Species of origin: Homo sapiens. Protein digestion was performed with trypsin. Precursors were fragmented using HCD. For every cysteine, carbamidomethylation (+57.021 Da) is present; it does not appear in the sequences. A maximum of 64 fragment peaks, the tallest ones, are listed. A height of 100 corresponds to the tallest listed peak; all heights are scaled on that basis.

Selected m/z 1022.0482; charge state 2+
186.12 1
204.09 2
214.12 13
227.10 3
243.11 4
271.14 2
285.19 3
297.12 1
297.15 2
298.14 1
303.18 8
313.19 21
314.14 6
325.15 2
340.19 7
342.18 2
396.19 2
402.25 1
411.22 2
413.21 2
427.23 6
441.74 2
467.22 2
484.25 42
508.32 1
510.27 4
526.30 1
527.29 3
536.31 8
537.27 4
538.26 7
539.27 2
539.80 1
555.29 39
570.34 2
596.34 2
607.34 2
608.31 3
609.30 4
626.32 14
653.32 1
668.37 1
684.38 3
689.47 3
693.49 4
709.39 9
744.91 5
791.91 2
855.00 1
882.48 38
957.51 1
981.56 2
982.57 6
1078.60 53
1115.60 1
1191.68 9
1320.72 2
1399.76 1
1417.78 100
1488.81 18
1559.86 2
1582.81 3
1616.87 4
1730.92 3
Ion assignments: a2 186.12 | b2 214.12 | int. PE 227.10 | int. NGA 243.11 | int. VNG 271.14 | a3 285.19 | int. GAAP 297.15 | int. APE 298.14 | y3 303.18 | b3 313.19 | int. NGAA 314.14 | int. PEL 340.19 | int. VNGA 342.18 | y4 402.25 | int. APEL 411.22 | b4 427.23 | b5-17 467.22 | b5 484.25 | a6 527.29 | int. PELPV 536.31 | b6-18 537.27 | b6-17 538.26 | y12(2+) 539.80 | b6 555.29 | y6 570.34 | y13(2+) 596.34 | b7-18 608.31 | b7-17 609.30 | b7 626.32 | y8 684.38 | y15(2+) 709.39 | y16(2+) 744.91 | y10 882.48 | y12 1078.60 | y13 1191.68 | y14 1320.72 | y15-18 1399.76 | y15 1417.78 | y16 1488.81 | y17 1559.86 | y18 1616.87 | y19 1730.92
Top hit: (carb)-GIVNGAAPELPVPTGGPAVGAR
Reliability: very high
Modifications: carbamylation on the N-terminus; Chemical formula: C89H147N27O28; Protein: V-type proton ATPase subunit B, brain isoform (ATP6V1B2, P21281); Protein positions: 8-29; Taxon: Homo sapiens; Precursor neutral mass: 2042.082 Da; Order taken from the database: G1-I2, P11-V12, P13-T14, P17-A18, G20-R22